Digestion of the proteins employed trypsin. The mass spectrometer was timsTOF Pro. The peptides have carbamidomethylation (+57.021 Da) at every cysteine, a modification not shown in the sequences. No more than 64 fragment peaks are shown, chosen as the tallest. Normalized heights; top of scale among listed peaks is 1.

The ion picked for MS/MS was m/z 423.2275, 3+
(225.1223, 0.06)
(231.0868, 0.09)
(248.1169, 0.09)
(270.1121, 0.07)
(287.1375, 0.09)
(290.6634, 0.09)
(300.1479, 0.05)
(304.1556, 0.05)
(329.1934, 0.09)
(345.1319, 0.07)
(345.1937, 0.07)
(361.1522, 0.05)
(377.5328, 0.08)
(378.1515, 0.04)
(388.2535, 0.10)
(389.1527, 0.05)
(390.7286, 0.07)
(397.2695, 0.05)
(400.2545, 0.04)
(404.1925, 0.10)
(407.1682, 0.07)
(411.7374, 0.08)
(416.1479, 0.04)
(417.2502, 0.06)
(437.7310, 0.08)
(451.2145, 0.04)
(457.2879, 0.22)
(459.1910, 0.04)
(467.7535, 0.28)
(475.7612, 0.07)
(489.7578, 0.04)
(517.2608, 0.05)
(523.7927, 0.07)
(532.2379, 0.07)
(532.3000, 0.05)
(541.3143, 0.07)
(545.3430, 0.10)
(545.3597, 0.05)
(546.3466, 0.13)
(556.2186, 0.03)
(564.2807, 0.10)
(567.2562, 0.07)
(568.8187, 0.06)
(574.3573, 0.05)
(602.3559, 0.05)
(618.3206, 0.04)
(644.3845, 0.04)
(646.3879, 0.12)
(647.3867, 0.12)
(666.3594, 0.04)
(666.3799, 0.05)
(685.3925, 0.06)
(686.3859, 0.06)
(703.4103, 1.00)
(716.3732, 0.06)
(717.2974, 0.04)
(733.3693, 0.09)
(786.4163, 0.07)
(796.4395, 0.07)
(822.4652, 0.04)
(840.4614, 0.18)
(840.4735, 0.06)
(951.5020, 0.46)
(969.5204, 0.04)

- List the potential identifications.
  DAIQHGTKIER (0.99)

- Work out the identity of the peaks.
  287.14 [y2-NH3], 304.16 [y2], 400.25 [internal-GTKI], 411.74 [y7-H2O^2], 417.25 [y3], 475.76 [y8-H2O^2], 532.30 [y9-H2O^2], 541.31 [y9^2], 545.34 [y4], 646.39 [y5], 685.39 [y6-H2O], 686.39 [y6-NH3], 703.41 [y6], 822.47 [y7-H2O], 840.47 [y7], 951.50 [y8-NH3]